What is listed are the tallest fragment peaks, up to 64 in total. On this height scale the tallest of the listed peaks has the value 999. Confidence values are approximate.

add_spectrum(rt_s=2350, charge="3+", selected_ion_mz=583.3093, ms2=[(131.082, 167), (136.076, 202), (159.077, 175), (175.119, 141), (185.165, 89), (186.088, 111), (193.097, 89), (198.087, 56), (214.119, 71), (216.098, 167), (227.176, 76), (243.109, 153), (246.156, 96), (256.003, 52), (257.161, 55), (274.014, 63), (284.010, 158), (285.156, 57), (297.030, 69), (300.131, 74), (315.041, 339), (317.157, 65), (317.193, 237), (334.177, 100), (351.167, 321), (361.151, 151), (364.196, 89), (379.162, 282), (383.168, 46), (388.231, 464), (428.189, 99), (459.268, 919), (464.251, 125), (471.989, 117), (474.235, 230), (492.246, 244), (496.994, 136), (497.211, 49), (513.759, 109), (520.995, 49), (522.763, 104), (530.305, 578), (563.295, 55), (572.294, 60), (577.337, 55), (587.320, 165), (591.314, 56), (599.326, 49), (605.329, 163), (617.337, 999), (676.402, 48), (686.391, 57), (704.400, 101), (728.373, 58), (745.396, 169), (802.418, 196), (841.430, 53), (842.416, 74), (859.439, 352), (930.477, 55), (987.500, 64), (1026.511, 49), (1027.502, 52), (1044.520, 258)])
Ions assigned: {"y7": 617.337, "y5": 459.268, "y6": 530.305, "y4": 388.231, "y10": 859.439, "a4": 351.167, "b4": 379.162, "y13": 1044.520, "b5": 492.246, "y3": 317.193, "b5-18": 474.235, "imm Y": 136.076, "y9": 802.418, "b2": 159.077, "y8": 745.396, "a2": 131.082, "b3": 216.098, "b6-18": 587.320, "b6": 605.329, "int GGQ": 243.109, "b4-18": 361.151, "y1": 175.119, "a5": 464.251, "int GQ": 186.088, "y13-18^2": 513.759, "y13^2": 522.763, "b7": 704.400, "int GYI": 334.177, "y2": 246.156, "y8-18^2": 364.196, "int IL": 227.176, "y10-17": 842.416, "int VGG": 214.119, "y12": 987.500, "y14^2": 572.294, "y8-17": 728.373, "int VGGA": 285.156, "b7-18": 686.391, "b3-18": 198.087, "y11": 930.477, "y14-18^2": 563.295, "a6": 577.337, "y10-18": 841.430, "y13-17": 1027.502, "y13-18": 1026.511, "y7-18": 599.326, "a7": 676.402}
Assignment: SAGYILVGGAGGQSAAAAAR (prob. 99%)
Modified residues: none
Theoretical neutral mass: 1746.9013 Da
Error: +2.7 ppm
Bonds covered: 18 of 19
Species: Homo sapiens
Order not fixed by the main ion series: S1-A2

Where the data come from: Material from Homo sapiens was analysed. The proteins had been digested by trypsin. The experiment used HCD for fragmentation.